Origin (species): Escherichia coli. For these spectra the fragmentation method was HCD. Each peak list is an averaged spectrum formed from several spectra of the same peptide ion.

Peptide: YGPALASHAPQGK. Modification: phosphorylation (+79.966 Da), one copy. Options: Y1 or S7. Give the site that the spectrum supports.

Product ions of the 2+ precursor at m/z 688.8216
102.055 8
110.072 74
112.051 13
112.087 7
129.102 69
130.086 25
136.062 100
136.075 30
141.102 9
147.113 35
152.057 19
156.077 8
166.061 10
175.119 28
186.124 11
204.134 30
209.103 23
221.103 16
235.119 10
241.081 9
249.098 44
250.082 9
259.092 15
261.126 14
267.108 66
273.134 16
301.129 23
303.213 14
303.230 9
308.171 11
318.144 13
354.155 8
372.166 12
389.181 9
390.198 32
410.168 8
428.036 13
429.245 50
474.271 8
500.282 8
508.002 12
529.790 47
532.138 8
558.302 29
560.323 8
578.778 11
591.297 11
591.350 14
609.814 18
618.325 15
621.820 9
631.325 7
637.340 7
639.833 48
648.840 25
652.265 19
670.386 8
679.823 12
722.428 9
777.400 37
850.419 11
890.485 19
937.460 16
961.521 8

Looking at b3 at 318.144, b4 at 389.181 and y11 2+ at 578.778, the match is with S7, not with Y1. The answer is S7, corresponding to YGPALAS(ph)HAPQGK.

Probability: 99%
Peak annotations:
- imm H, 110.07
- y1-H2O, 129.10
- y1-NH3, 130.09
- imm Y, 136.08
- y1, 147.11
- y2-H2O, 186.12
- y2, 204.13
- internal HA, 209.10
- b3, 318.14
- b4, 389.18
- b8-H3PO4 2+, 390.20
- y4, 429.25
- y5, 500.28
- y11-H3PO4 2+, 529.79
- y12-H3PO4 2+, 558.30
- y11 2+, 578.78
- y6, 637.34
- p-H3PO4 2+, 639.83
- y8-H3PO4, 777.40
- b9-H3PO4, 850.42
- y9-H3PO4, 890.49
- y10-H3PO4, 961.52